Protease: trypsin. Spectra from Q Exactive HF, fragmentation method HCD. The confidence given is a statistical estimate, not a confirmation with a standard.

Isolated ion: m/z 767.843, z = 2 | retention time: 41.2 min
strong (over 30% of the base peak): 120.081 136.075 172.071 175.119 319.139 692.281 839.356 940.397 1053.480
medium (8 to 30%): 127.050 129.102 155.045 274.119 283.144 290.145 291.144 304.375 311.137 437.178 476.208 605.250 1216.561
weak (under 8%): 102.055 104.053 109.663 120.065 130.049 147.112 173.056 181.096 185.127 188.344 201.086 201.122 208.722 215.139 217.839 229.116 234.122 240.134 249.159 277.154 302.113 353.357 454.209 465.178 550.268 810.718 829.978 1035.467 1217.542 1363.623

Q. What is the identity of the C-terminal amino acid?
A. Arginine [R].

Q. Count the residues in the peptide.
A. The peptide has 13 residues.

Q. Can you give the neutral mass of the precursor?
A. It is 1533.671 Da, since (m/z − 1.00728) × 2 gives that value.

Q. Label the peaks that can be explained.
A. 175.12 y1 +R; 290.15 y2 +D; 476.21 y4 +GE; 605.25 y5 +E; 692.28 y6 +S; 839.36 y7 +F; 940.40 y8 +T; 1053.48 y9 +L; 1363.62 y11 +FY; 172.07 b2 +GN; 319.14 b3 +F; 1035.47 y9-H2O; 155.05 b2-NH3; 302.11 b3-NH3; 465.18 b4-NH3; 291.14 a3; 215.14 int(LT); 249.16 int(YL-CO); 277.15 int(YL); 283.14 int(FY-CO); 311.14 int(FY); 102.06 imm E; 120.08 imm F; 136.08 imm Y

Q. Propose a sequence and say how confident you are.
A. GNFYLTFSEGEDR, probability 0.99

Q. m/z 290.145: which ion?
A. What appears at m/z 290.145 is y2, namely the last 2 residues (DR), charge 1+.